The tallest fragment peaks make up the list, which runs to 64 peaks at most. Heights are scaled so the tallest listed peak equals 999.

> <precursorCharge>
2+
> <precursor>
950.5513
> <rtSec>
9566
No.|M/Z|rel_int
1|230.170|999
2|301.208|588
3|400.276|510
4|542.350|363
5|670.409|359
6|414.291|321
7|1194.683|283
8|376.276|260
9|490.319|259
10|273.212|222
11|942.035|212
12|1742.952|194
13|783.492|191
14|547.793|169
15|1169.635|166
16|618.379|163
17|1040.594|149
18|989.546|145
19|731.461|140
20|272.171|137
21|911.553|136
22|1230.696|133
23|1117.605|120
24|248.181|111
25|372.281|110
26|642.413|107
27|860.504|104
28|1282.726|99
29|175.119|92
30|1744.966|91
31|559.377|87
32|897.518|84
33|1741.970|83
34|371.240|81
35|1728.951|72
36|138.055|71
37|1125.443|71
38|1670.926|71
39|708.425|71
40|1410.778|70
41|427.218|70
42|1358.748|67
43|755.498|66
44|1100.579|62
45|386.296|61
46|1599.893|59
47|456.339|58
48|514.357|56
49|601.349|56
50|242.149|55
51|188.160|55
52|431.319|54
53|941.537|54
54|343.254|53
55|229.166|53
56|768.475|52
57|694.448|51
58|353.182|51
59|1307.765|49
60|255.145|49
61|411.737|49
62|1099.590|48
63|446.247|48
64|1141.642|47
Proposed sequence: (tmt)-ALQQLQEELQNK(tmt)
P(correct): 99%
Matched intensity: 66%; Cleavages seen: 11 of 11; Stretches of unproven order: none
What each peak is: [(230.170, "intact tag"), (242.149, "int(LQ)"), (273.212, "a1"), (301.208, "b1"), (376.276, "y1"), (386.296, "a2"), (414.291, "b2"), (490.319, "y2"), (514.357, "a3"), (542.350, "b3"), (601.349, "y3-NH3"), (618.379, "y3"), (642.413, "a4"), (670.409, "b4"), (731.461, "y4"), (755.498, "a5"), (783.492, "b5"), (860.504, "y5"), (911.553, "b6"), (941.537, "p-H2O(2+)"), (942.035, "p-NH3(2+)"), (989.546, "y6"), (1040.594, "b7"), (1099.590, "y7-H2O"), (1100.579, "y7-NH3"), (1117.605, "y7"), (1141.642, "a8"), (1169.635, "b8"), (1230.696, "y8"), (1282.726, "b9"), (1358.748, "y9"), (1410.778, "b10"), (1599.893, "y11")]

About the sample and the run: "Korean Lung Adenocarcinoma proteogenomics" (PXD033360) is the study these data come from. Sample species: Homo sapiens. The sample: material: lung tissue; clinical group: never-smoker lung adenocarcinoma without EGFR or ALK alteration; extract: tryptic peptides, high-pH reversed-phase fraction, global proteome; fraction: 23. Digested with trypsin. Instrument: Q Exactive (fragmentation by HCD).